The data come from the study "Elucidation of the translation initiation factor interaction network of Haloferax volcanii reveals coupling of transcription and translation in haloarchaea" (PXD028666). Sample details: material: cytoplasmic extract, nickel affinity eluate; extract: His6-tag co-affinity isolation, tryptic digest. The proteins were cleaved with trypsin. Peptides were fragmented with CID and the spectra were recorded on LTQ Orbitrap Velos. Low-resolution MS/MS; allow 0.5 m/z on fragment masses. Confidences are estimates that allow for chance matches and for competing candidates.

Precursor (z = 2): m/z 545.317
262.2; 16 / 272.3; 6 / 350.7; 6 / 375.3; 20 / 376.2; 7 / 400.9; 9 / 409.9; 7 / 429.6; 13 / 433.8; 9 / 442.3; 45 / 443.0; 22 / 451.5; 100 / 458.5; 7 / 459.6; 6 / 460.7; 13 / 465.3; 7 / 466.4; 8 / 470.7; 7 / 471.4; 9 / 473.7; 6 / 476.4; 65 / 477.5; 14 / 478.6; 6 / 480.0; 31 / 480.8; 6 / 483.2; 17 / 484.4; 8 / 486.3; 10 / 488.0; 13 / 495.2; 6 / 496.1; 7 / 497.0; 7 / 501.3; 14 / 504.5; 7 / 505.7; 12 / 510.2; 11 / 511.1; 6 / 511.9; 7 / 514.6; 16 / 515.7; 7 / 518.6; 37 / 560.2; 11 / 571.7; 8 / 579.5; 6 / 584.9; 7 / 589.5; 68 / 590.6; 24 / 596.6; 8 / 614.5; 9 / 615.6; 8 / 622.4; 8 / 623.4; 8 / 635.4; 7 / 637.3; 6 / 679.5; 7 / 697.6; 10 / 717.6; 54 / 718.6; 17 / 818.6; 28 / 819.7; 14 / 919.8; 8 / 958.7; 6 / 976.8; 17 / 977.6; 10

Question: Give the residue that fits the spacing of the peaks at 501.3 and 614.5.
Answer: Taking the difference yields 113.2, in agreement with leucine or isoleucine (L/I), residue mass 113.1.

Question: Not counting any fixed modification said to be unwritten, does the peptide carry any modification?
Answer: The answer is no.

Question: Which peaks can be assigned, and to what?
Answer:
- 262.2: y2
- 375.3: y3
- 476.4: y4
- 589.5: y5
- 717.6: y6
- 818.6: y7
- 409.9: y7 2+
- 919.8: y8
- 460.7: y8 2+
- 976.8: y9
- 272.3: b3
- 501.3: b5
- 614.5: b6
- 458.5: y4-H2O
- 451.5: y8-H2O 2+
- 958.7: y9-H2O
- 480.0: y9-H2O 2+
- 697.6: b7-H2O
- 376.2: y3 isotope
- 477.5: y4 isotope
- 590.6: y5 isotope
- 718.6: y6 isotope
- 819.7: y7 isotope
- 977.6: y9 isotope

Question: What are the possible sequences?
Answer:
1. IGTTQLTLSR	very high

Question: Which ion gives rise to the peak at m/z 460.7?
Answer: Ion y8 2+ is the peak at m/z 460.7: the last 8 residues (TTQLTLSR), charge 2+.

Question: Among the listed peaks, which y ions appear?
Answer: y2, y3, y4, y5, y6, y7, y8 and y9.